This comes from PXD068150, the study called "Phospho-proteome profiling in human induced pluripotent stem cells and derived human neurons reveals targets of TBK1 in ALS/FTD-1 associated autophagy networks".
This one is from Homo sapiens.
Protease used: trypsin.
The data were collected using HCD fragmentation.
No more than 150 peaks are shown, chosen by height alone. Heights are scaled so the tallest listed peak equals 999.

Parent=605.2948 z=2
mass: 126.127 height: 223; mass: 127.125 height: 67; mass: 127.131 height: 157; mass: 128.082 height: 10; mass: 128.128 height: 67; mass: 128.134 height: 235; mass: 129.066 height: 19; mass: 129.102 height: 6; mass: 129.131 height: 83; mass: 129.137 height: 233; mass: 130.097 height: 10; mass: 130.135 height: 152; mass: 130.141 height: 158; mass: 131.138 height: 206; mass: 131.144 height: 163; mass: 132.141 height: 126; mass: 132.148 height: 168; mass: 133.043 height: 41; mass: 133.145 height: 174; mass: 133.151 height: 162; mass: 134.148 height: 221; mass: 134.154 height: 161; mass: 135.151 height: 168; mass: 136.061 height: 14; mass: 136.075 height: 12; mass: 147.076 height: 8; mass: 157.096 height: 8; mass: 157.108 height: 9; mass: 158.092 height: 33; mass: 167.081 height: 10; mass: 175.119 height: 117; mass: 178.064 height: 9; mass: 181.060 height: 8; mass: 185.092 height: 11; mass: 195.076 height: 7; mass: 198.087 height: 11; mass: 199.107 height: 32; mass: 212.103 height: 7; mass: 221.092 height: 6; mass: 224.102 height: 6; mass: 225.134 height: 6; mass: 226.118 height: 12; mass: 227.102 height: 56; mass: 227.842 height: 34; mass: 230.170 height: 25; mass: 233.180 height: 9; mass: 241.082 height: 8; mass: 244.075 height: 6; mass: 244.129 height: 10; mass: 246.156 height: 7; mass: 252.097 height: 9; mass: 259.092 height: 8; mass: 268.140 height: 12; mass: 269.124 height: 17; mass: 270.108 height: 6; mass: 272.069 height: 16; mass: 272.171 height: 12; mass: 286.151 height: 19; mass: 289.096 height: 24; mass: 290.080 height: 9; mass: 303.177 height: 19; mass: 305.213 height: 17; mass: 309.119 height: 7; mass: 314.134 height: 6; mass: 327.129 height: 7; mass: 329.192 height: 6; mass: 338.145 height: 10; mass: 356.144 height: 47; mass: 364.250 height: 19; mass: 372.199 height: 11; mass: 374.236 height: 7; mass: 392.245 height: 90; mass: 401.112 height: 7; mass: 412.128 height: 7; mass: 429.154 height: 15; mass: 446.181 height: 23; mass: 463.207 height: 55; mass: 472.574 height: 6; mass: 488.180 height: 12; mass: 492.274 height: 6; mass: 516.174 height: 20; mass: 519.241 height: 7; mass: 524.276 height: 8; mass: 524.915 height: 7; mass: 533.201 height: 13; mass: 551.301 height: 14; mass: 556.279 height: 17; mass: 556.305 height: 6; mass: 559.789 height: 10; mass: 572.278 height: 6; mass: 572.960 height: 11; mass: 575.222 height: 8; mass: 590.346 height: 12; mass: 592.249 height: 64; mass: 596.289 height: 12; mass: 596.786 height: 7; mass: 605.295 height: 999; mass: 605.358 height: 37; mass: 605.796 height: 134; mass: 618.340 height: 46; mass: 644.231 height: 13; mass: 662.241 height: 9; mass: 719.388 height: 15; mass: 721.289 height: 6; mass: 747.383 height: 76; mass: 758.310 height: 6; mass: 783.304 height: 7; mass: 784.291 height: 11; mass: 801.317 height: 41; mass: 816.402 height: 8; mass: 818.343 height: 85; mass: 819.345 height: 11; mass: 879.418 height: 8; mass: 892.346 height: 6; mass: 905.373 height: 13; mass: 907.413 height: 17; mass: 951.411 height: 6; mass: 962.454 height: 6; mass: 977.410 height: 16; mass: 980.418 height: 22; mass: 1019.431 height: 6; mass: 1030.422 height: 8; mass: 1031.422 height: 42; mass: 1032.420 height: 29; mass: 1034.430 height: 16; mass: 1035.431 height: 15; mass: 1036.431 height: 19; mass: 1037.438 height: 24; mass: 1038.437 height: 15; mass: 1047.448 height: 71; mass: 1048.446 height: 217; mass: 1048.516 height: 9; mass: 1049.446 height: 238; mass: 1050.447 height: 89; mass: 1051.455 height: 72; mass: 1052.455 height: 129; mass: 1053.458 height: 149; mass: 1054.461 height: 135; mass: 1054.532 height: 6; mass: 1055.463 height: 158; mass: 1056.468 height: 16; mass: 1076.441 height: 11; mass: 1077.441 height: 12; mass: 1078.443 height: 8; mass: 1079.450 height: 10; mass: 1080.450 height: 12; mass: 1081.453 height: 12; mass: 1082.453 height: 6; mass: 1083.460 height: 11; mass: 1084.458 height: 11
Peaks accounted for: 175.12 y1+ +R | 303.18 y2+ +Q | 463.21 y3+ +C[+57.0215] | 592.25 y4+ +E | 721.29 y5+ +E | 818.34 y6+ +P | 392.25 b1+ +[+304.2071]-S | 618.34 b3+ +PE | 747.38 b4+ +E | 907.41 b5+ +C[+57.0215] | 157.11 y1-H2O+ | 158.09 y1-NH3+ | 286.15 y2-NH3+ | 446.18 y3-NH3+ | 575.22 y4-NH3+ | 801.32 y6-NH3+ | 364.25 a1+ | 590.35 a3+ | 719.39 a4+ | 879.42 a5+ | 596.29 parent-H2O++ | 605.30 parent++ | 356.14 int PEE | 516.17 int PEEC[+57.0215] | 644.23 int PEEC[+57.0215]Q | 133.04 imm. C(cam) | 305.21 intact tag | 126.13 reporter | 127.13 reporter | 127.13 reporter | 128.13 reporter | 128.13 reporter | 129.13 reporter | 129.14 reporter | 130.14 reporter | 130.14 reporter | 131.14 reporter | 131.14 reporter | 132.14 reporter | 132.15 reporter | 133.15 reporter | 133.15 reporter | 134.15 reporter | 134.15 reporter | 135.15 reporter | 596.79 parent-H2O++ isotope | 605.80 parent++ isotope | 819.35 y6+ isotope
Hits:
1) [+304.2071]-SPEEC[+57.0215]QR - very strong, 99%
Modifications: a TMTpro tag on the N-terminus and carbamidomethylation on C5 | Molecular formula: C42[13C]7H81N13[15N]2O18S | Monoisotopic mass: 1208.5780 Da | Backbone bonds with an ion: 6 of 6 | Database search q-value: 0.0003 | Protein: Mis18-binding protein 1 (MIS18BP1, Q6P0N0) | Residues: 914-920 | Organism: Homo sapiens | Neutral mass: 1208.575 Da | Order not fixed by the main ion series: none